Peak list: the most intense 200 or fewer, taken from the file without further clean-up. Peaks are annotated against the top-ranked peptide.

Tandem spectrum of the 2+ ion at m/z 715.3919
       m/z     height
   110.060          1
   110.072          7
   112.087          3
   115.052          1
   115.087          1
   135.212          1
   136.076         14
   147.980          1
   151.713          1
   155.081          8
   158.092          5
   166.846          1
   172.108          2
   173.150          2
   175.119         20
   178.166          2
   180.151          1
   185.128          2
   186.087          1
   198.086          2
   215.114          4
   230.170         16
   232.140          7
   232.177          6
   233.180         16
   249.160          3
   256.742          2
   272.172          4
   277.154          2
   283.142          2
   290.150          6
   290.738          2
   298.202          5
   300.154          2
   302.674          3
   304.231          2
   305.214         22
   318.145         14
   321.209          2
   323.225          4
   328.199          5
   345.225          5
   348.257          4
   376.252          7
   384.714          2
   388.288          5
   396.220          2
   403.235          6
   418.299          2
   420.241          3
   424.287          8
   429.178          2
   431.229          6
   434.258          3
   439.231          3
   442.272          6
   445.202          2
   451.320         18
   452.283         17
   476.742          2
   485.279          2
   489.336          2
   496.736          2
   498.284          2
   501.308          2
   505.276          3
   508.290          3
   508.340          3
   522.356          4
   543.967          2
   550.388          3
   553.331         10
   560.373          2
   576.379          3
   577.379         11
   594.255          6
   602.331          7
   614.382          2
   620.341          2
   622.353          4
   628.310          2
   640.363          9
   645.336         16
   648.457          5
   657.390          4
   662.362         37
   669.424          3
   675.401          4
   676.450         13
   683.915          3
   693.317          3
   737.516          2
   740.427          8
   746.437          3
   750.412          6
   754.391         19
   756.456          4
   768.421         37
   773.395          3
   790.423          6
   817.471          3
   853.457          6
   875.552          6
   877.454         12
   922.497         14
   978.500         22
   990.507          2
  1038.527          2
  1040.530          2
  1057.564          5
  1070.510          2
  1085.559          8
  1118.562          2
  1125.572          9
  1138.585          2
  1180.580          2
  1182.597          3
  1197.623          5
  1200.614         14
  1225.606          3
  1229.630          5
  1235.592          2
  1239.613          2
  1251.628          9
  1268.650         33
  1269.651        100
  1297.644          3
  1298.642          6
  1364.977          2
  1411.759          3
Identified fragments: 175.119 y1, 232.140 y2, 345.225 y3, 508.290 y4, 662.362 y6, 790.423 y7, 877.454 y8, 439.231 y8++, 978.500 y9, 452.283 b1, 553.331 b2, 640.363 b3, 768.421 b4, 922.497 b6, 1085.559 b7, 158.092 y1-NH3, 215.114 y2-NH3, 328.199 y3-NH3, 645.336 y6-NH3, 773.395 y7-NH3, 622.353 b3-H2O, 750.412 b4-H2O, 424.287 a1, 740.427 a4, 1057.564 a7, 283.142 internal QPG, 318.145 internal PGY, 431.229 internal PGYI, 112.087 imm R-NH3, 136.076 imm Y, 305.214 intact tag
ID: (tmtpro)-FTSQPGYIGR (very high, 99%)
Modifications: a TMTpro tag on the N-terminus | Calculated mass: 1428.7686 Da | Error: +0.4 ppm | Source protein: MAM domain-containing protein 2 (Mamdc2, Q8CG85) | Position in protein: 389-398 | Neutral mass: 1428.769 Da

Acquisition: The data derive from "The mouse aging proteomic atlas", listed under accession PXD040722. The sample was obtained from Mus musculus. The sample: strain: C57BL/6J; genotype: wild type; mixed in run: ages 6, 15, 24 and 30 months. Protein cleavage by trypsin. Acquisition instrument: Orbitrap Fusion Lumos.